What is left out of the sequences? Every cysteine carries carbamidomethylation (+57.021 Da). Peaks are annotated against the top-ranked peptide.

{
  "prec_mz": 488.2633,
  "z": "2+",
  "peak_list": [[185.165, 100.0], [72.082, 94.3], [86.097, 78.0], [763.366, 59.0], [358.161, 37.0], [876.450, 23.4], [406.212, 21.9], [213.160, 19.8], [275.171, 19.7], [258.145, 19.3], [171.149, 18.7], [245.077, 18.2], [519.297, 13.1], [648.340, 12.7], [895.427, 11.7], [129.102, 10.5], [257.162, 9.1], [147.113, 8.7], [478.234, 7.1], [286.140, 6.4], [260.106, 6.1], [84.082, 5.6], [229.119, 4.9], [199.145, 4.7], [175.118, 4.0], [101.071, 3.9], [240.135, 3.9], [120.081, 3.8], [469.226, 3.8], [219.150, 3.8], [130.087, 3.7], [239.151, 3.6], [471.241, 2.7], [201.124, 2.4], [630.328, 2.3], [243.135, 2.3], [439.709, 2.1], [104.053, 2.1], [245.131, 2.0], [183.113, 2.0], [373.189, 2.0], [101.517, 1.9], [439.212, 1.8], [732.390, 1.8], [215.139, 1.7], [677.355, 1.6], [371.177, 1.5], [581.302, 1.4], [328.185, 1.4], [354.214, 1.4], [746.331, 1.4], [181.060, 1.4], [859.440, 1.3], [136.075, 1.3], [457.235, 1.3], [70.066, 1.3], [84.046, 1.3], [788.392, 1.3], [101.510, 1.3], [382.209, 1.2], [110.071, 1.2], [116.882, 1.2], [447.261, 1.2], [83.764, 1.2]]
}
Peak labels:
147.11  y1 +K
275.17  y2 +Q
406.21  y3 +M
519.30  y4 +L
648.34  y5 +E
763.37  y6 +D
876.45  y7 +L
213.16  b2 +VL
328.19  b3 +D
129.10  y1-H2O
130.09  y1-NH3
257.16  y2-H2O
258.15  y2-NH3
630.33  y5-H2O
185.17  a2
201.12  int LD-CO
215.14  int EL-CO
229.12  int LD
243.14  int EL
245.08  int DE
245.13  int LM
260.11  int MQ
358.16  int LDE
373.19  int LMQ
72.08  V immonium
84.05  E-H2O immonium
84.08  K-NH3 immonium
86.10  L/I immonium
101.07  Q immonium
104.05  M immonium
Rank 1: VLDELMQK (0.99)
Mods: none
Mass error: +1.4 ppm
Share of listed intensity explained: 85%
Backbone bonds with an ion: 7 of 7
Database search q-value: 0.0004
Taxon: Sordaria macrospora
Measured neutral mass: 974.512 Da
Residues whose order the peaks leave open: none

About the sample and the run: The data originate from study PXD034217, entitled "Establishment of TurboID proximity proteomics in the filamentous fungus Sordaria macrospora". In terms of species, the sample is from Sordaria macrospora. Experimental condition: material: mycelium; medium: Sordaria Westergaard's medium with 50 nM biotin and 40 mg/L arginine; time: 4 days growth; treatment: biotin boost 10 µM, 30 min; extract: biotin affinity purification (Strep-Tactin). The protease used was trypsin. Acquisition was done on Q Exactive HF. The peak lists were processed by MaxQuant, which moves fragments of known charge to their 1+ m/z.